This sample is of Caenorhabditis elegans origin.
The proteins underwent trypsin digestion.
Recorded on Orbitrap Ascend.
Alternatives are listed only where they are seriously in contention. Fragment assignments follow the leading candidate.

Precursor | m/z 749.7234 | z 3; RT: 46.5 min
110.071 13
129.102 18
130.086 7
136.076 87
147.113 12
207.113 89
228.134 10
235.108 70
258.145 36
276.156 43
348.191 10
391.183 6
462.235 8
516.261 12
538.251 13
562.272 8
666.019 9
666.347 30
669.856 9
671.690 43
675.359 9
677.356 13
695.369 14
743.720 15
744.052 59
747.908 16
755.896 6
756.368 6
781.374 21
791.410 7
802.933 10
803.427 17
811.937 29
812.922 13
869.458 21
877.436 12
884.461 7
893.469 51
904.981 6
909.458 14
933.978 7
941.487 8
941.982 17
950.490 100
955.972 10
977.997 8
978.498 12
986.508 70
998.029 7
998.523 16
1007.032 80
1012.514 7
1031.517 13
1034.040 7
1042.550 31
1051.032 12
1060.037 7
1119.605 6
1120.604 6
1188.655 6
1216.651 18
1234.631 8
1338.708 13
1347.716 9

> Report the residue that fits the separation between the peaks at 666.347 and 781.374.
Observed 115.027, residue mass 115.027, matched to aspartate (D).

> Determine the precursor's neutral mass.
Result 2246.148 Da; calc: (m/z − 1.00728) × 3.

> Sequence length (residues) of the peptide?
18 residues.

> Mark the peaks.
147.113 → y1 +K
276.156 → y2 +E
391.183 → y3 +D
538.251 → y4 +F
666.347 → y5 +K
781.374 → y6 +D
1031.517 → y8 +HI
516.261 → y8++
1338.708 → y11 +PPL
669.856 → y11++
747.908 → y12++ +R
811.937 → y13++ +Q
893.469 → y14++ +Y
950.490 → y15++ +N
1007.032 → y16++ +L
671.690 → y16+++
1042.550 → y17++ +A
695.369 → y17+++
235.108 → b2 +YA
348.191 → b3 +L
462.235 → b4 +N
909.458 → b7 +YQR
1216.651 → b10 +PPL
677.356 → b11++ +H
791.410 → b13++ +ID
986.508 → b16++ +KFD
1051.032 → b17++ +E
129.102 → y1-H2O
130.086 → y1-NH3
258.145 → y2-H2O
877.436 → y7-NH3
802.933 → y13-H2O++
803.427 → y13-NH3++
884.461 → y14-H2O++
941.487 → y15-H2O++
941.982 → y15-NH3++
998.029 → y16-H2O++
998.523 → y16-NH3++
1034.040 → y17-NH3++
977.997 → b16-NH3++
207.113 → a2
1188.655 → a10
743.720 → prec-H2O+++
744.052 → prec-NH3+++
228.134 → internal LN
562.272 → internal NYQR
110.071 → imm. H
136.076 → imm. Y
978.498 → b16-NH3++ 13C

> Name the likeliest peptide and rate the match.
YALNYQRPPLHIDKFDEK [confident, 99%]